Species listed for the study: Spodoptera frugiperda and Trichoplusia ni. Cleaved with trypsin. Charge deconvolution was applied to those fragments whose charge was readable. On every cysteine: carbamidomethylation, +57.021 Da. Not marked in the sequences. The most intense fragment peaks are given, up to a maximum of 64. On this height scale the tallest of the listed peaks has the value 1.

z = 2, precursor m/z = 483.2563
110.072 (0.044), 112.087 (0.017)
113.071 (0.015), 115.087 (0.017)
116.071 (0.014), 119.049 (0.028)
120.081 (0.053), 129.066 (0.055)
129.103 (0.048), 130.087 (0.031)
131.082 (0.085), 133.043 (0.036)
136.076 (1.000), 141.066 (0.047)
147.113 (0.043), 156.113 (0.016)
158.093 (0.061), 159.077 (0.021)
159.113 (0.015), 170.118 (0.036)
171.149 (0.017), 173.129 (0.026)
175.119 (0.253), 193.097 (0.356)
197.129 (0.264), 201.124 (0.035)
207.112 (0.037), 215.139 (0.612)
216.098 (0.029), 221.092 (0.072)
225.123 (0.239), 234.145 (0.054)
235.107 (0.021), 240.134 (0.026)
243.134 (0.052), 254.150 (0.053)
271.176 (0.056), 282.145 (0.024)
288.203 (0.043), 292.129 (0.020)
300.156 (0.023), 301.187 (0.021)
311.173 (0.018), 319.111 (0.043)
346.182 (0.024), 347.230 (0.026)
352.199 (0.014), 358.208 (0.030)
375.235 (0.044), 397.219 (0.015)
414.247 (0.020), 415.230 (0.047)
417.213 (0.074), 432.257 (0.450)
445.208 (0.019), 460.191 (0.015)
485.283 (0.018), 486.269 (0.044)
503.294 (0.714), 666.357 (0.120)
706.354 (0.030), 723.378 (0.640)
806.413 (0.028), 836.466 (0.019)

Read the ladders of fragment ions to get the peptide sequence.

The 2+ precursor at m/z 483.2563 corresponds to a neutral mass of 964.498 Da.

With water plus a proton (19.018) as the starting point, the y ladder from the C-terminus reads:
y1 175.119: +156.101 = R
y2 288.203: +113.084 = L/I
y3 375.235: +87.032 = S
y4 432.257: +57.022 = G
y5 503.294: +71.037 = A
y6 666.357: +163.063 = Y
y7 723.378: +57.021 = G
y8 836.466: +113.088 = L/I
MH+ exceeds the last y ion by 129.04, corresponding to E

b ladder, starting at 1.007 for a proton, read from the N-terminus:
b2 243.134: +242.127 = a gap (could be E + L/I, or K + N, in either order)
b3 300.156: +57.022 = G

ELGYAGSLR is the matched peptide, and its calculated mass is 964.498 Da. The mass differences alone cannot distinguish L from I.

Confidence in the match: almost certain, 99%
Fragment matches:
136.076: imm Y
503.294: y5
723.378: y7
215.139: a2
432.257: y4
193.097: int GY-CO
175.119: y1
225.123: b2-H2O
666.357: y6
221.092: int GY
158.093: y1-NH3
271.176: y2-NH3
129.066: int AG
243.134: b2
415.230: y4-NH3
486.269: y5-NH3
375.235: y3
288.203: y2
207.112: int YA-CO
201.124: int SL
706.354: y7-NH3
358.208: y3-NH3
216.098: int AGS
173.129: int SL-CO
282.145: b3-H2O
300.156: b3
235.107: int YA
292.129: int GYA
414.247: y4-H2O
836.466: y8
445.208: b4-H2O
485.283: y5-H2O
112.087: imm R-NH3